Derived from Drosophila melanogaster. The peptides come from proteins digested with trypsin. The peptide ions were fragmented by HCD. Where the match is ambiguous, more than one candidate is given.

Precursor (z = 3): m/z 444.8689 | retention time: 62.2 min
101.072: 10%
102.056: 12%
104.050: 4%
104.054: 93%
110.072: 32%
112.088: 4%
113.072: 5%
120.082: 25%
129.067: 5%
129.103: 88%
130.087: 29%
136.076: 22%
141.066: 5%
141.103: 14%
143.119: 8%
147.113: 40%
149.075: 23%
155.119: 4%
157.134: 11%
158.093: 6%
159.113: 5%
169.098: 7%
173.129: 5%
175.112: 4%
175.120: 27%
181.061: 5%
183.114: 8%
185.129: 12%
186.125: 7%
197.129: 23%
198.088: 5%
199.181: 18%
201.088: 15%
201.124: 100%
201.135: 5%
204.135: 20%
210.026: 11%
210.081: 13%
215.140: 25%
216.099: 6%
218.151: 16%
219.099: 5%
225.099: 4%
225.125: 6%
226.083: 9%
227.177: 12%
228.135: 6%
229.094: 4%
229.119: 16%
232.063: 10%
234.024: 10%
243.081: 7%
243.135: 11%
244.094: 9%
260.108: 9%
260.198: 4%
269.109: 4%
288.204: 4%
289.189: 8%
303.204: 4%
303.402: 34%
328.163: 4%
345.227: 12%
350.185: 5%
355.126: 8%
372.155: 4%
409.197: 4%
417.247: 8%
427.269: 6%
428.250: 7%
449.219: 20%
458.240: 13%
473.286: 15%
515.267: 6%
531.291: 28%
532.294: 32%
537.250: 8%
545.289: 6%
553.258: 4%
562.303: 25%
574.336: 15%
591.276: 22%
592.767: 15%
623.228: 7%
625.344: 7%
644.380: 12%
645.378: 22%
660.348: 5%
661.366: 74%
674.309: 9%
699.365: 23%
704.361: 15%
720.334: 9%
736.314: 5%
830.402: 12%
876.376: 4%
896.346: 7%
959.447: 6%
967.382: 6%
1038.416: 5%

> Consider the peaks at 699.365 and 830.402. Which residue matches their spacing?
The interval measures 131.037 and matches methionine (M), residue mass 131.040.

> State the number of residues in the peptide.
Length: 11 residues.

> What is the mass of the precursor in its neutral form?
1331.585 Da, found by subtracting 1.00728 from the m/z and multiplying the difference by 3.

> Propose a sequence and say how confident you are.
MQNEMHLC[+57.0215]AAK
Reliability: 0.99
Other contenders: none

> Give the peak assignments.
  201.12 y2-NH3
  104.05 imm M
  129.10 y1-H2O
  147.11 y1
  110.07 imm H
  130.09 y1-NH3
  562.30 y5
  699.37 y6
  449.22 y4
  218.15 y2
  592.77 y10-NH3^2
  102.06 imm E
  830.40 y7
  101.07 imm Q
  260.11 b2
  537.25 y9^2
  289.19 y3
  243.08 b2-NH3
  959.45 y8
  350.19 y6^2
  372.16 int. QNE

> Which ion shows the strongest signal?
Peak at m/z 201.124, assigned y2-NH3: the last 2 residues (AK), charge 1+ after loss of ammonia.

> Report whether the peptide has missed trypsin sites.
Count: 0.

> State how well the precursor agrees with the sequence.
Taking 444.8668 as the calculated m/z, the error equals +4.8 ppm.

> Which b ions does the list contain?
b2.